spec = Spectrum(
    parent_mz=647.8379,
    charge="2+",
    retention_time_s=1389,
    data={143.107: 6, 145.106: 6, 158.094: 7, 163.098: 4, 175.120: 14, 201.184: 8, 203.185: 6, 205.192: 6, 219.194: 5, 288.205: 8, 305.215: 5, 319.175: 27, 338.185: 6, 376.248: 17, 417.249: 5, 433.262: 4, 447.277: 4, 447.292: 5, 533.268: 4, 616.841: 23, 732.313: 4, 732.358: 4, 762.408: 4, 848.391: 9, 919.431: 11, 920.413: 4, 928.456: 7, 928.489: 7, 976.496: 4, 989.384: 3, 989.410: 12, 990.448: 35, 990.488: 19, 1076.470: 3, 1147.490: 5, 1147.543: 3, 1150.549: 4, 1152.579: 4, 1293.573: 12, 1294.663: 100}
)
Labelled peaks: y1 +R at 175.120, y3 +SG at 319.175, y5 +VD at 533.268, y7 +WE at 848.391, y8 +A at 919.431, b1 +(itraq8)-A at 376.248, b2 +A at 447.292, b4 +WE at 762.408, b6 +VD at 976.496, y1-NH3 at 158.094, precursor at 1294.663, whole tag at 305.215
Hits:
* (itraq8)-AAWEVDSGR	99%
Mods: an iTRAQ 8-plex tag on the N-terminus | Share of listed intensity explained: 49% | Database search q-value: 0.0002 | From protein: Medium-chain specific acyl-CoA dehydrogenase, mitochondrial (ALDH1A3, A0ABI7Y1A1) | Protein's organism: Felis catus | Neutral mass: 1293.661 Da | Order taken from the database: W3-E4, V5-D6, S7-G8

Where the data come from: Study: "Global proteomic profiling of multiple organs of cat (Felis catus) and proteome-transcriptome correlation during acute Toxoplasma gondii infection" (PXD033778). The sample material stems from Felis catus. Sample details: time: 7 days post-infection. enzyme=trypsin. The mass spectrometer was TripleTOF 5600.